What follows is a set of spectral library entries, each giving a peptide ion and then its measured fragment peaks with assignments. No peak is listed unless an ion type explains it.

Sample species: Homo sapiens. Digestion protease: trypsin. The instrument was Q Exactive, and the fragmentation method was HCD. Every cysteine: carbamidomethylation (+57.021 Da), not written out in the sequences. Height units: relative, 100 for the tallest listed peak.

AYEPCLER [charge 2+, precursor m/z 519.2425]
136.076 84 (Imm-Y)
175.119 100 (y1)
207.113 95 (a2)
235.108 42 (b2)
337.669 28 (y5^2)
417.249 8 (y3)
577.278 10 (y4)
674.331 83 (y5)
803.373 19 (y6)
How sure: 99%